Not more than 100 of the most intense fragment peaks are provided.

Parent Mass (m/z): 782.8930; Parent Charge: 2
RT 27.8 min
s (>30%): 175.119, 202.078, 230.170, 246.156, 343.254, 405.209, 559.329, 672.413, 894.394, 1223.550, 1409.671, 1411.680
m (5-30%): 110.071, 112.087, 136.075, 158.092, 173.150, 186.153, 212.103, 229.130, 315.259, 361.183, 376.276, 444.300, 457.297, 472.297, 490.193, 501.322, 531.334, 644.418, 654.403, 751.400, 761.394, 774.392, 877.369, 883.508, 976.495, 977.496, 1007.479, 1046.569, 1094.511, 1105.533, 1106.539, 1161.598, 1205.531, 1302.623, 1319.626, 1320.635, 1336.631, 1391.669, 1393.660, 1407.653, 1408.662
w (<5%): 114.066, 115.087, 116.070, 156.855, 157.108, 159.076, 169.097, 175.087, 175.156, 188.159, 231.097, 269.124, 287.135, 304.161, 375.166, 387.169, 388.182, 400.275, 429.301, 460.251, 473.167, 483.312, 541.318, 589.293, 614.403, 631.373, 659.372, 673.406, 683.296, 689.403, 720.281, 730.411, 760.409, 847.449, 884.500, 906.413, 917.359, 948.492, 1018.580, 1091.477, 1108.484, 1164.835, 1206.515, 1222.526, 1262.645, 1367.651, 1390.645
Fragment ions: [(112.09, "immonium R-NH3"), (157.11, "y1-H2O"), (158.09, "y1-NH3"), (175.12, "y1"), (229.13, "y2-NH3"), (230.17, "tag ion"), (246.16, "y2"), (315.26, "a1"), (343.25, "b1"), (361.18, "y3"), (429.30, "a2"), (457.30, "b2"), (460.25, "y4"), (589.29, "y5"), (631.37, "a3"), (659.37, "b3"), (760.41, "b4"), (847.45, "b5"), (906.41, "y8"), (948.49, "a6"), (976.50, "b6"), (1105.53, "b7"), (1108.48, "y9"), (1222.53, "y10"), (1319.63, "b9")]
Match: (tmt)-LNW(ox)TSEEVDAR (prob. 90%)
PTMs: a TMT 6/10/11-plex tag on the N-terminus and oxidation on W3 | Calculated mass: 1563.7732 Da | Precursor mass error: -1.1 ppm | Cleavages seen: 10 of 10 | Neutral mass: 1563.771 Da

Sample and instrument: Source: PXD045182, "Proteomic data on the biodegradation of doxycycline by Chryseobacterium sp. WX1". Sample species: Chryseobacterium sp. P567. Digestion of the proteins employed trypsin. Spectra were recorded on Orbitrap Exploris 480 using HCD fragmentation.